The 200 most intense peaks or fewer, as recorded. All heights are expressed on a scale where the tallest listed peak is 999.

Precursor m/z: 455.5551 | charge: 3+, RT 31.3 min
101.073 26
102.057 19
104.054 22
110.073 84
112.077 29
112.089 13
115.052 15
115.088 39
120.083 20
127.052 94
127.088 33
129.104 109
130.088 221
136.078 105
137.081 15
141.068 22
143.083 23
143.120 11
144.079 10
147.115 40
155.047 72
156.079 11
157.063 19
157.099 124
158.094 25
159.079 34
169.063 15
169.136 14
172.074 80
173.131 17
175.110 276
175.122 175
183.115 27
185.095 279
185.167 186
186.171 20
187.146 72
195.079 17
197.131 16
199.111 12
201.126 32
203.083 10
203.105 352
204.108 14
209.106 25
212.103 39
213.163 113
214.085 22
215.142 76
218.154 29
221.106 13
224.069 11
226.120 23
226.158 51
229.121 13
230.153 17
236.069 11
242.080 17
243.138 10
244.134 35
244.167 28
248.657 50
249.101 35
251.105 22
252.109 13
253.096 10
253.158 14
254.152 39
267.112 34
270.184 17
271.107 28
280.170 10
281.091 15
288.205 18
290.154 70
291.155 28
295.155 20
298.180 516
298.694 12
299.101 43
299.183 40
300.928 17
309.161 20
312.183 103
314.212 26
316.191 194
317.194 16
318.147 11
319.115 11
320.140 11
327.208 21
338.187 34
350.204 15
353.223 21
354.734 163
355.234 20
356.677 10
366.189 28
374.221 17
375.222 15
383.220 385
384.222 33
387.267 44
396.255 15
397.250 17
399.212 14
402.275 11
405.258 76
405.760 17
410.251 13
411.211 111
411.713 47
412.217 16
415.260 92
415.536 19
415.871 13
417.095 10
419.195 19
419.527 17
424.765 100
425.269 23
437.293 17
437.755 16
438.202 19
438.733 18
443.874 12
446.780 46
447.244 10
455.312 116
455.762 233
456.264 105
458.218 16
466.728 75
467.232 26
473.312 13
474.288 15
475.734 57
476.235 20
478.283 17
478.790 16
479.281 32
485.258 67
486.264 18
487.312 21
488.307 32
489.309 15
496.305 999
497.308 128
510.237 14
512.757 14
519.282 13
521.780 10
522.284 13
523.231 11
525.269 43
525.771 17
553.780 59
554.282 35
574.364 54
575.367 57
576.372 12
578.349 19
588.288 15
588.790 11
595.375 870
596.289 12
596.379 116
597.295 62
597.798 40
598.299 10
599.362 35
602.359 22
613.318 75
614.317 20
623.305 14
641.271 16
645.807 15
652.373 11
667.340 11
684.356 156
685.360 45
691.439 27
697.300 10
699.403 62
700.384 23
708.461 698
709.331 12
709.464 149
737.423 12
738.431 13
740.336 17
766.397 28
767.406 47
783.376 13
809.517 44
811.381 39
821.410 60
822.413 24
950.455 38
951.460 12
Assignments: 175.122 is y1+, 338.187 is y2+, 485.258 is y3+, 613.318 is y4+, 684.356 is y5+, 821.410 is y6+, 411.211 is y6++, 950.455 is y7+, 475.734 is y7++, 525.269 is y8++, 553.780 is y9++, 597.295 is y10++, 172.074 is b2+, 158.094 is y1-NH3+, 596.289 is y4-NH3+, 466.728 is y7-H2O++, 588.288 is y10-H2O++, 645.807 is y11-NH3++, 155.047 is b2-NH3+, 242.080 is b3-NH3+, 299.101 is b4-NH3+, 144.079 is a2+, 101.073 is imm(Q), 102.057 is imm(E), 110.073 is imm(H), 112.089 is imm(R-NH3), 120.083 is imm(F), 136.078 is imm(Y), 137.081 is imm(Y) isotope, 411.713 is y6++ isotope, 412.217 is y6++ 2nd isotope, 467.232 is y7-H2O++ isotope, 476.235 is y7++ isotope, 486.264 is y3+ isotope, 525.771 is y8++ isotope, 554.282 is y9++ isotope, 588.790 is y10-H2O++ isotope, 597.798 is y10++ isotope, 598.299 is y10++ 2nd isotope, 614.317 is y4+ isotope, 685.360 is y5+ isotope, 822.413 is y6+ isotope, 951.460 is y7+ isotope
Interpretation: GNSGVEHAQFYR (99%)
Molecular formula: C59H85N19O19 | Theoretical neutral mass: 1363.6269 Da | Matched intensity: 16% | Bond coverage: 10 of 11 | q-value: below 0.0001 | Residues whose order the peaks leave open: G1-N2
Apparently also in the isolation window: TTLVIAHR (2+), giving 203.105 is b2+, 312.183 is y2+, 316.191 is b3+, 383.220 is y3+, 415.260 is b4+, 496.305 is y4+, 595.375 is y5+, 708.461 is y6+

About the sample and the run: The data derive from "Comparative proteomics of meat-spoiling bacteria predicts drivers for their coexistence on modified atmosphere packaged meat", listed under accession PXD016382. Proteolytic enzyme: trypsin. Note that the data were acquired on Q Exactive HF-X with HCD fragmentation.